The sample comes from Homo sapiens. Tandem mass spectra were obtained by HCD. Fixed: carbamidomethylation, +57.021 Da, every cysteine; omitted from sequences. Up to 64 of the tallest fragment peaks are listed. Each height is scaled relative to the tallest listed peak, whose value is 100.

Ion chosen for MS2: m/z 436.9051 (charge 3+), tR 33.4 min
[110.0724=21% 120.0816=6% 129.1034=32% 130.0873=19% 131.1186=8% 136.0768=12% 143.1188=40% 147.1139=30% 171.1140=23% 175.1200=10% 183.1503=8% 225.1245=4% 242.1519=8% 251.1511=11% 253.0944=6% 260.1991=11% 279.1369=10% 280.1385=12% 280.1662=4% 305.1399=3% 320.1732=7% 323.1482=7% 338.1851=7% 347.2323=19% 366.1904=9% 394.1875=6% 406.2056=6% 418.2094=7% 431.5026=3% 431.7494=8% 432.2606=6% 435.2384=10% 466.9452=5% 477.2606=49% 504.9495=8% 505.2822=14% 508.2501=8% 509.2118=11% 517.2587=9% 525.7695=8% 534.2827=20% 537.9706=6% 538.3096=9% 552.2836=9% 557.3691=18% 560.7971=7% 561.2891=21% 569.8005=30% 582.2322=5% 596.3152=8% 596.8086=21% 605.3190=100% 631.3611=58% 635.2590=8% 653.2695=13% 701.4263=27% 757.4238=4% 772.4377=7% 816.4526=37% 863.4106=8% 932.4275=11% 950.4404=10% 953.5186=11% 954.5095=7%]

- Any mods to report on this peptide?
  Yes, it is modified: deamidation on N6.

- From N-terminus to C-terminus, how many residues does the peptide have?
  The peptide is 13 residues long.

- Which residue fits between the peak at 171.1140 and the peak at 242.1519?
  Difference 71.0379, in line with alanine (A) (residue mass 71.0371).

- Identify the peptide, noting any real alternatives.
  VAANHN[+0.9840]GSPLSIK, 99%

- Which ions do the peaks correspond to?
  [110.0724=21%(imm H) 120.0816=6%(unknown) 129.1034=32%(y1-H2O) 130.0873=19%(y1-NH3) 131.1186=8%(unknown) 136.0768=12%(unknown) 143.1188=40%(a2) 147.1139=30%(y1) 171.1140=23%(b2) 175.1200=10%(unknown) 183.1503=8%(unknown) 225.1245=4%(unknown) 242.1519=8%(b3) 251.1511=11%(unknown) 253.0944=6%(HN[+0.9840] internal) 260.1991=11%(y2) 279.1369=10%(unknown) 280.1385=12%(unknown) 280.1662=4%(unknown) 305.1399=3%(unknown) 320.1732=7%(unknown) 323.1482=7%(ANH internal) 338.1851=7%(b4-H2O) 347.2323=19%(y3) 366.1904=9%(unknown) 394.1875=6%(AANH internal) 406.2056=6%(unknown) 418.2094=7%(unknown) 431.5026=3%(unknown) 431.7494=8%(unknown) 432.2606=6%(unknown) 435.2384=10%(unknown) 466.9452=5%(unknown) 477.2606=49%(y9++) 504.9495=8%(unknown) 505.2822=14%(unknown) 508.2501=8%(unknown) 509.2118=11%(unknown) 517.2587=9%(unknown) 525.7695=8%(y10-NH3++) 534.2827=20%(y10++) 537.9706=6%(unknown) 538.3096=9%(unknown) 552.2836=9%(unknown) 557.3691=18%(y5) 560.7971=7%(y11-H2O++) 561.2891=21%(y11-NH3++) 569.8005=30%(y11++) 582.2322=5%(unknown) 596.3152=8%(y12-H2O++) 596.8086=21%(y12-NH3++) 605.3190=100%(y12++) 631.3611=58%(unknown) 635.2590=8%(unknown) 653.2695=13%(unknown) 701.4263=27%(y7) 757.4238=4%(unknown) 772.4377=7%(unknown) 816.4526=37%(y8) 863.4106=8%(unknown) 932.4275=11%(unknown) 950.4404=10%(unknown) 953.5186=11%(y9) 954.5095=7%(unknown)]

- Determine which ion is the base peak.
  Identity of m/z 605.3190: y12++ - the last 12 residues (AANHNGSPLSIK), charge 2+.

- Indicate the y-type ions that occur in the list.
  y1, y2, y3, y5, y7, y8, y9, y10, y11 and y12.